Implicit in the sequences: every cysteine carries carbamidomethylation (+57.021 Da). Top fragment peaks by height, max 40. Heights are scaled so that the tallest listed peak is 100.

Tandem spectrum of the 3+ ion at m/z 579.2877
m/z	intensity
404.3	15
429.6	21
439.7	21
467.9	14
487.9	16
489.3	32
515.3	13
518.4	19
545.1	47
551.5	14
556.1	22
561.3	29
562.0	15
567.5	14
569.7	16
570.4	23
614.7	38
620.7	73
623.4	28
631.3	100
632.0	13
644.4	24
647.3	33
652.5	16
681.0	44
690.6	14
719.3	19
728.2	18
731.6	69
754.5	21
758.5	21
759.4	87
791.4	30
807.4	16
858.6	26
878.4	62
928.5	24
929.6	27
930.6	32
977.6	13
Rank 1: YLQEICAVDQDFVK[Label:13C(6)15N(2)]
Assignment confidence: fairly confident, 90%
Formula: C71[13C]6H118N16[15N]2O25S | Calculated monoisotopic mass: 1734.8378 Da | Precursor mass error: +2.0 ppm | Matched intensity: 35% | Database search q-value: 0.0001 | Protein: Elongation factor Ts (tsf, A6QGF7) | Position in protein: 235-248 | Neutral mass: 1734.841 Da | Residues the ladder does not order: Y1-I5, Q10-V13
Peak annotations: 644.4 = y5, 759.4 = y6, 858.6 = y7, 929.6 = y8, 545.1 = y9(2+), 647.3 = b5, 807.4 = b6, 878.4 = b7, 439.7 = b7(2+), 977.6 = b8, 489.3 = b8(2+), 791.4 = b13(2+)

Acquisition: Taxonomy: Staphylococcus aureus subsp. aureus str. Newman. Protein digestion was performed with trypsin. Fragmentation was carried out by CID. The fragment scans are low resolution (about ±0.5 m/z).